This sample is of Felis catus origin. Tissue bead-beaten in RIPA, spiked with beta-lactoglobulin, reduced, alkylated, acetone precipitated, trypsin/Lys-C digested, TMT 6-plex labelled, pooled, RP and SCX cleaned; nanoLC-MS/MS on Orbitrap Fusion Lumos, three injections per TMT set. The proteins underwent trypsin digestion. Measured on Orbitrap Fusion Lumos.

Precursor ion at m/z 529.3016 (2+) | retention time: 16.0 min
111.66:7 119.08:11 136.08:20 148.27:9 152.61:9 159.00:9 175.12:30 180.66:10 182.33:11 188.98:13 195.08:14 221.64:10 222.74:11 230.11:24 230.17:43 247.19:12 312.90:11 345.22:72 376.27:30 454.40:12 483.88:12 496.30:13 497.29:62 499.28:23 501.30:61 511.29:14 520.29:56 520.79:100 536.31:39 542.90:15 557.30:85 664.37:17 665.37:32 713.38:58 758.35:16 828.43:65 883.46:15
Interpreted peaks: 520.79 -> precursor-NH3 2+, 557.30 -> y5, 345.22 -> y3, 501.30 -> b2, 713.38 -> b4, 520.29 -> precursor-H2O 2+, 230.17 -> intact tag, 175.12 -> y1
Candidates:
1. [+229.1629]-RDPDGIR (50%)
Observed mass: 1056.589 Da